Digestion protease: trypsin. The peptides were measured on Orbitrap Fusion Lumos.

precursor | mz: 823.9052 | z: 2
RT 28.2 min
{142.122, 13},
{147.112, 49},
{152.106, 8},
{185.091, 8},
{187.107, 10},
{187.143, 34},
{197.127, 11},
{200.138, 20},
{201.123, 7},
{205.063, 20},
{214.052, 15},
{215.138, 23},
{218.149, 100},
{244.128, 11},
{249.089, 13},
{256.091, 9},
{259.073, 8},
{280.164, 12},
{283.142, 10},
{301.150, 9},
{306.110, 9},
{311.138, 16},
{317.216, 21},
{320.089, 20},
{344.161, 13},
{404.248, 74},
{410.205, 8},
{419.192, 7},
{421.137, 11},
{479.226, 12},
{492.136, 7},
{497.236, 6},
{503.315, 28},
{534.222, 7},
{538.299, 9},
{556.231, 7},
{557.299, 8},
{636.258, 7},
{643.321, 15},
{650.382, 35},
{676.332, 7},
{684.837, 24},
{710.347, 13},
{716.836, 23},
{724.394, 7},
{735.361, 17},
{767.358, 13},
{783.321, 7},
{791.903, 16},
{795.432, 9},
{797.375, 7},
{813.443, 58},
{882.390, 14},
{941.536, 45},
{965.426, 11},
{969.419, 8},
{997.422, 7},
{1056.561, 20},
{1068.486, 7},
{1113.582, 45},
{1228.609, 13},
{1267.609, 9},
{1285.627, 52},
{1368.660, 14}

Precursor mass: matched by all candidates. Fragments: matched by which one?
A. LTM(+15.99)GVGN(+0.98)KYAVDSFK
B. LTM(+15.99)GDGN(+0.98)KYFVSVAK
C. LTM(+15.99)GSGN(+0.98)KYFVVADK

B, sequence LTM(+15.99)GDGN(+0.98)KYFVSVAK. In terms of matched b and y ions, the counts are 8 for A, 20 for B and 9 for C.

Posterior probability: 0.99
Peak identities:
- y2, 218.15
- y4, 404.25
- y7, 813.44
- y12, 1285.63
- y1, 147.11
- y10, 1113.58
- y8, 941.54
- y6, 650.38
- a2, 187.14
- y5, 503.32
- y13-CH4SO++, 684.84
- b2, 215.14
- y13++, 716.84
- y3, 317.22
- y2-H2O, 200.14
- internal M(+15.99)G, 205.06
- y9, 1056.56
- internal M(+15.99)GD, 320.09
- y14-CH4SO++, 735.36
- prec-CH4SO++, 791.90
- internal YF, 311.14
- y12++, 643.32
- b3-H2O, 344.16
- y11, 1228.61
- internal TM(+15.99), 249.09
- y14++, 767.36
- internal N(+0.98)K, 244.13
- b2-H2O, 197.13
- internal TM(+15.99)GD, 421.14
- internal YF-CO, 283.14
- internal VS, 187.11
- internal TM(+15.99)G, 306.11
- internal GN(+0.98)K, 301.15
- y12-H2O, 1267.61
- internal KYFV, 538.30
- y7-H2O, 795.43
- y10++, 557.30
- internal YFV, 410.21
- b9, 997.42
- b5, 534.22
- y2-NH3, 201.12
- b4, 419.19
- internal YFVS, 497.24